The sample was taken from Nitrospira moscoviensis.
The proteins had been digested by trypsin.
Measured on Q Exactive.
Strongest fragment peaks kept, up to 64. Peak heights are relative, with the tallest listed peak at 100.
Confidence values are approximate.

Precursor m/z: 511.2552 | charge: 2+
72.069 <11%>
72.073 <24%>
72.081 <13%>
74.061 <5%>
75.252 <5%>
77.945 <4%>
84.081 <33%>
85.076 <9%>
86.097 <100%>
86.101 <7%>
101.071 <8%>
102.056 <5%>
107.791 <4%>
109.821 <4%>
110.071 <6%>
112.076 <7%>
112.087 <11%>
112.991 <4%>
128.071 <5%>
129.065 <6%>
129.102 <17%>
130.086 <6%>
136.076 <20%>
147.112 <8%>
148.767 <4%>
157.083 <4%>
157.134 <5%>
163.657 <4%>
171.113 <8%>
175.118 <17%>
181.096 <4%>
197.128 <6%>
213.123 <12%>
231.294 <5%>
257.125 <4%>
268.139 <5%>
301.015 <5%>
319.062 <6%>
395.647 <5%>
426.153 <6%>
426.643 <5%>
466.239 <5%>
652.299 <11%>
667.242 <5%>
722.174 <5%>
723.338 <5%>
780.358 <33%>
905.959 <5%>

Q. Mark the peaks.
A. y1 +R at 175.12; y3 +YQ at 466.24; y5 +GE at 652.30; y6 +A at 723.34; y7 +G at 780.36; b2 +GA at 129.07; a2 at 101.07; internal IG at 171.11; imm. L/I at 86.10; imm. E at 102.06; imm. R-17 at 112.09; imm. Y at 136.08

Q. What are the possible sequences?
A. GAIGAGEYQR
Conf.: 0.99
Other contenders: n/a